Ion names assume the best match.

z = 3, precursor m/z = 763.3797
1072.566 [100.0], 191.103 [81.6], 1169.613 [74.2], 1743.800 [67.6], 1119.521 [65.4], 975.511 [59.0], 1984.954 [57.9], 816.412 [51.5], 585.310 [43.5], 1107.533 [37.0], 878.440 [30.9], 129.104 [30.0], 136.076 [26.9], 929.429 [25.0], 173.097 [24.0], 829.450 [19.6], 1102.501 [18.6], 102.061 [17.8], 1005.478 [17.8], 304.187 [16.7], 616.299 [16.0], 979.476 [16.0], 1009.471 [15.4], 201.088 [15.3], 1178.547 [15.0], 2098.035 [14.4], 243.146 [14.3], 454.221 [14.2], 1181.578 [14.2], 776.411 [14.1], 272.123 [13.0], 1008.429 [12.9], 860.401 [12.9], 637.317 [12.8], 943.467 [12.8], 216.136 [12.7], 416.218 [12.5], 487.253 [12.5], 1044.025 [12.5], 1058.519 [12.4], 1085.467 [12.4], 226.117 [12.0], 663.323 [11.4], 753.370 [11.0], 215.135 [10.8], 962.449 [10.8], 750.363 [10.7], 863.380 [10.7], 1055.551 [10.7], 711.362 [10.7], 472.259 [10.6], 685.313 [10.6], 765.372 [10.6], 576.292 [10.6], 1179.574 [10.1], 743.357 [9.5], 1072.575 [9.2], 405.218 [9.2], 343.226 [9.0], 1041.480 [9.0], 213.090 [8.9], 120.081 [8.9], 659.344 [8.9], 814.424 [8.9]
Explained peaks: y10+ at 1072.566, y11+ at 1169.613, b9+ at 1119.521, y9+ at 975.511, y11++ at 585.310, b9-NH3+ at 1102.501, b8+ at 1005.478, b2+ at 243.146, b6+ at 776.411, y6+ at 637.317, y2-H2O+ at 216.136, b2-NH3+ at 226.117, b5+ at 663.323, y7+ at 765.372, b4+ at 576.292, Imm-F at 120.081
Possible sequences:
* NKFWSIDNNPPPLQTNTSSK 99%
Modifications: none
Elemental formula: C101H154N28O33
Theoretical neutral mass: 2287.1233 Da
Share of listed intensity explained: 35%
Bond coverage: 10 of 19
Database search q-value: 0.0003
Precursor neutral mass: 2287.117 Da
Order not shown by the fragments: N1-K2, F3-W4, D7-N8, P12-L13, T15-K20

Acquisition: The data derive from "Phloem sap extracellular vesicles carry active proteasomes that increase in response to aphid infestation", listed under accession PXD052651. The sample was prepared from Cucumis melo var. momordica. Phloem sap EVs purified, processed by automated SP3 on carboxylate magnetic beads, trypsin digested; nanoLC C18 60 min gradient on TripleTOF 6600plus, data-dependent acquisition. Experimental condition: material: phloem sap extracellular vesicles. The digest was prepared with trypsin. The experiment used TripleTOF 5600 as its mass spectrometer.